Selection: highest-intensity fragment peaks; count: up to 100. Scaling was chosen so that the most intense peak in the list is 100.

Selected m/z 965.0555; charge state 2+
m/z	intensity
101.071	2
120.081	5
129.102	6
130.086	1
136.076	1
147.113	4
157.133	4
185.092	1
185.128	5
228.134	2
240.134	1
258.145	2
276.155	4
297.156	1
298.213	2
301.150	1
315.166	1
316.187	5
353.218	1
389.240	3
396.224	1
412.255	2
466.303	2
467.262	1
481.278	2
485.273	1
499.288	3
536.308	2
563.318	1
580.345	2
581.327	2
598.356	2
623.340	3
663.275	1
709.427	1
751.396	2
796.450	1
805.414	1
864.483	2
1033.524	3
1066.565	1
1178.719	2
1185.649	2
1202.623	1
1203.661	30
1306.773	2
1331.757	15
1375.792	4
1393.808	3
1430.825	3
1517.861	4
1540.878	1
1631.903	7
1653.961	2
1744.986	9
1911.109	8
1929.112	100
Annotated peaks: {"147.113": "y1", "276.155": "y2", "389.240": "y3", "536.308": "y4", "623.340": "y5", "751.396": "y6", "864.483": "y7", "1203.661": "y10", "1331.757": "y11", "1430.825": "y12", "1517.861": "y13", "1631.903": "y14", "1744.986": "y15", "185.128": "b2", "298.213": "b3", "412.255": "b4", "499.288": "b5", "598.356": "b6", "1178.719": "b11", "1306.773": "b12", "1393.808": "b13", "1540.878": "b14", "1653.961": "b15", "129.102": "y1-H2O", "130.086": "y1-NH3", "258.145": "y2-H2O", "1185.649": "y10-H2O", "481.278": "b5-H2O", "580.345": "b6-H2O", "581.327": "b6-NH3", "709.427": "b7-NH3", "1375.792": "b13-H2O", "157.133": "a2", "1929.112": "parent", "228.134": "int. LN", "297.156": "int. LNS-H2O", "301.150": "int. NSV", "315.166": "int. LNS", "101.071": "immonium Q", "120.081": "immonium F"}
Peptide call: AILNSVKPELLQSFLEK
How sure: confident
Modifications: none | Molecular formula: C89H149N21O26 | Explained intensity: 89% | Bond coverage: 13 of 16 | From protein: ATP synthase subunit alpha (atp1, Q5M9V4) | Protein positions: 470-486 | Precursor neutral mass: 1928.096 Da | Stretches of unproven order: A1-I2, P8-L10

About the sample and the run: Source species: Nicotiana benthamiana. Experimental condition: material: leaf nuclear fractions and isolated Cajal bodies; extract: fluorescence-activated sorted nuclei and particles, crosslink reversed; method: label-free, Orbitrap Exploris 480, top20 HCD; pooled peak list. Digested with trypsin. The peak lists were processed by MaxQuant, which moves fragments of known charge to their 1+ m/z.